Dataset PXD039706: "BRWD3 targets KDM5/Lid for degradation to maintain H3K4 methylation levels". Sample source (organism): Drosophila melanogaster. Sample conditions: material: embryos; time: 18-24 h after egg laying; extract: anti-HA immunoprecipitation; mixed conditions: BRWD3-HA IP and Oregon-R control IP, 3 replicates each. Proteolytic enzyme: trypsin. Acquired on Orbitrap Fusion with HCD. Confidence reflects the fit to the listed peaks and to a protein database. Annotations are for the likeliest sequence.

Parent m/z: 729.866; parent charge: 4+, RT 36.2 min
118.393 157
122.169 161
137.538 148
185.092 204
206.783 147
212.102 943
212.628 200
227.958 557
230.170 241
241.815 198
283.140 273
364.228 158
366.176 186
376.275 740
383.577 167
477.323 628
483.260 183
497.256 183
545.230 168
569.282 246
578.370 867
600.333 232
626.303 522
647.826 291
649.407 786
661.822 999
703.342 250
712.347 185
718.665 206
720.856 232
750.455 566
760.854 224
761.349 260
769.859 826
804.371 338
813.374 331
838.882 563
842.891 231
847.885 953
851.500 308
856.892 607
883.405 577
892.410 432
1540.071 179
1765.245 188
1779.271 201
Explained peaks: 376.275: y1; 477.323: y2; 578.370: y3; 649.407: y4; 750.455: y5; 851.500: y6; 600.333: b4; 497.256: b8++; 569.282: b10++; 626.303: b11++; 661.822: b12++; 712.347: b13++; 769.859: b14++; 813.374: b15++; 856.892: b16++; 892.410: b17++; 703.342: b13-H2O++; 760.854: b14-H2O++; 761.349: b14-NH3++; 804.371: b15-H2O++; 847.885: b16-H2O++; 883.405: b17-H2O++; 212.102: int PN; 283.140: int APN; 230.170: cleaved tag
Candidates, best first:
1. (+229.16)-AANNAAGH(+57.02)GSNATDSSAPNATTATTK(+229.16): 65%
Neutral mass: 2915.435 Da